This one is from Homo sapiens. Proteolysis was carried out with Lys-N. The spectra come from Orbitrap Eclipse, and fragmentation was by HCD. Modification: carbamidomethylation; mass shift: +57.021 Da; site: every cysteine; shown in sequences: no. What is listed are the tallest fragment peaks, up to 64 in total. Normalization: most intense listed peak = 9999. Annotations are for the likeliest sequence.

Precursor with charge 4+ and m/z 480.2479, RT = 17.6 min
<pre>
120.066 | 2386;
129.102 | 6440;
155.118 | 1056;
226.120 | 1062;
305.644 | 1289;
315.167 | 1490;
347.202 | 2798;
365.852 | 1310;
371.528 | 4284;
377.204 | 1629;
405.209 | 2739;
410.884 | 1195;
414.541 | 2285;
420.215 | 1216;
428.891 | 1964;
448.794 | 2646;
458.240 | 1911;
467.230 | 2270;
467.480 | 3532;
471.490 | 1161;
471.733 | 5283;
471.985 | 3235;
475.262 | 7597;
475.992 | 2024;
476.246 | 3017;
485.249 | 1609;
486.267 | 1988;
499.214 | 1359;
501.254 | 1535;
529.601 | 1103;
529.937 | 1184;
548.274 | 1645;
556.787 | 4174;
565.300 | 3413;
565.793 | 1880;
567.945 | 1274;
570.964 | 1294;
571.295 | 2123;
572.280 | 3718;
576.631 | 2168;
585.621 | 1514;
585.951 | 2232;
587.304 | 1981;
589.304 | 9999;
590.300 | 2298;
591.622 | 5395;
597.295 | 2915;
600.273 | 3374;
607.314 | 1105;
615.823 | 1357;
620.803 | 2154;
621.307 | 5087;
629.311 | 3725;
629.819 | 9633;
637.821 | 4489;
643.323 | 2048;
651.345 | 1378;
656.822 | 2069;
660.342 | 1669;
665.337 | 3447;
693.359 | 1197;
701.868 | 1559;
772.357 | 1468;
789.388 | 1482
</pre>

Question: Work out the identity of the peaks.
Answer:
y1	120.066
y3	347.202
y4	475.262
y5	589.304
y6	660.342
y7	789.388
y10²⁺	587.304
y11²⁺	637.821
y12²⁺	701.868
y16³⁺	597.295
b3	315.167
b10²⁺	565.300
b10³⁺	377.204
b11²⁺	629.819
b11³⁺	420.215
b12²⁺	665.337
b15³⁺	576.631
y4-NH3	458.240
y5-H2O	571.295
y5-NH3	572.280
y6-NH3	643.323
y7-NH3	772.357
y11-NH3²⁺	629.311
y12-NH3²⁺	693.359
b5-NH3	499.214
b10-NH3²⁺	556.787
b11-NH3²⁺	621.307
b12-NH3²⁺	656.822
prec-NH3⁴⁺	475.992
TRID internal	486.267
prec-NH3⁴⁺ M+1	476.246

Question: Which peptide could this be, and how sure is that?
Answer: KADSNKTRIDEANQRAT
Assignment confidence: 99%

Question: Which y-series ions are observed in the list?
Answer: y1, y3, y4, y5, y6, y7, y10, y11, y12 and y16.